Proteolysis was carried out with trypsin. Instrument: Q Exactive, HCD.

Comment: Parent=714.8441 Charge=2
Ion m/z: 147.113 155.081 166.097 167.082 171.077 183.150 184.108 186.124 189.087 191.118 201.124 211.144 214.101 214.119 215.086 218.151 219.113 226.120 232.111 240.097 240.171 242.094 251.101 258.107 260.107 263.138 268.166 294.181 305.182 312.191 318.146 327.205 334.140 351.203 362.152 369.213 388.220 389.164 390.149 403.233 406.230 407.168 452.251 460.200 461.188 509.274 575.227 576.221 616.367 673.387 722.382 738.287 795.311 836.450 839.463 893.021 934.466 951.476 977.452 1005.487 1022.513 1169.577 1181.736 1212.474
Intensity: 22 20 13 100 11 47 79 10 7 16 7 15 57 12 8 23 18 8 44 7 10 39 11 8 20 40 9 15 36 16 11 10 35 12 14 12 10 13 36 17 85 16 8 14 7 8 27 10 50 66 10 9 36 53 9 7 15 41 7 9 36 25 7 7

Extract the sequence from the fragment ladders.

Precursor m/z = 714.8441, charge = 2+, neutral mass = 1427.674 Da.

From a start of water plus a proton (19.018), the y ions read from the C-terminal end:
y1 147.113: +128.095 = K
y2 218.151: +71.038 = A
y3 305.182: +87.031 = S
y4 406.230: +101.048 = T
y6 616.367: +210.137 = perhaps L/I + P (order unknown)
y7 673.387: +57.020 = G
y8 836.450: +163.063 = Y
y9 951.476: +115.026 = D
y10 1022.513: +71.037 = A
y11 1169.577: +147.064 = F
From the last y ion up to MH+: 259.10 = perhaps C(+57.02) + V, or M + Q (order unknown)

We read the b series from the N-terminus, starting from a proton (1.007):
b2 260.107: +259.100 = perhaps C(+57.02) + V, or M + Q (order unknown)
b3 407.168: +147.061 = F

Sequence with mass gaps: <259.100>FADYG<210.137>TSAK.

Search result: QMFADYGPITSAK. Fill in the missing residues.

Gap 259.100 -> QM (259.099)
Gap 210.137 -> PI (210.137)
Calculated mass 1427.676 Da; observed 1427.674 Da.

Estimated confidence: firm
Peak annotations:
147.11  y1
155.08  internal-GP
171.08  internal-TS-H2O
183.15  internal-PI-CO
189.09  internal-TS
191.12  internal-FA-CO
201.12  y2-NH3
211.14  internal-PI
218.15  y2
219.11  internal-FA
232.11  a2
242.09  b2-H2O
260.11  b2
268.17  internal-GPI
294.18  internal-PIT-H2O
305.18  y3
312.19  internal-PIT
318.15  internal-YGP
334.14  internal-FAD
369.21  internal-GPIT
388.22  y4-H2O
389.16  b3-H2O
390.15  b3-NH3
406.23  y4
407.17  b3
460.20  b4-H2O
461.19  b4-NH3
575.23  b5-H2O
616.37  y6
673.39  y7
738.29  b6-H2O
795.31  b7-H2O
836.45  y8
951.48  y9
1005.49  y10-NH3
1022.51  y10
1169.58  y11